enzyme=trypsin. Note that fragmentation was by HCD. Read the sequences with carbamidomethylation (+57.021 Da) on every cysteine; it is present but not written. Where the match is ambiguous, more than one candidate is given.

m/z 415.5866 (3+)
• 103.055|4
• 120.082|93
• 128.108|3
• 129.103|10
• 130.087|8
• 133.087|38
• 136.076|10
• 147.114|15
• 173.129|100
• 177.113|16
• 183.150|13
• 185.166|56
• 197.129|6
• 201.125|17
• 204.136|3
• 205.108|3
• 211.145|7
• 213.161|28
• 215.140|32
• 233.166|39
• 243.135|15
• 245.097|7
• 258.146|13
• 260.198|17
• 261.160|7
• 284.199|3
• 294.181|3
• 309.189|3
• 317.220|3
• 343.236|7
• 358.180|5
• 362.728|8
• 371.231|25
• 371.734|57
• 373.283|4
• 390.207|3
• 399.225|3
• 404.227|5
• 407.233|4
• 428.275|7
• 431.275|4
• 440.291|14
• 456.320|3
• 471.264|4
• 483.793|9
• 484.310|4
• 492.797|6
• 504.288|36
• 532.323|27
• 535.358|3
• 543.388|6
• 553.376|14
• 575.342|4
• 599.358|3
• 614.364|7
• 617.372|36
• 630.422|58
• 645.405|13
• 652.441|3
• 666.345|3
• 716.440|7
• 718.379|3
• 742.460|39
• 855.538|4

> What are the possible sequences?
FIELPLTQRK (firm)

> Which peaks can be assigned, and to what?
120.08 = imm. F; 129.10 = y1-18; 130.09 = y1-17; 147.11 = y1; 233.17 = a2; 261.16 = b2; 362.73 = y6-18^2; 371.73 = y6^2; 390.21 = b3; 428.28 = y7^2; 431.28 = y3; 483.79 = y8-18^2; 492.80 = y8^2; 532.32 = y4; 645.41 = y5; 742.46 = y6; 855.54 = y7

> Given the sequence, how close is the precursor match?
The calculated value is m/z 415.5836, and the resulting error is +7.3 ppm.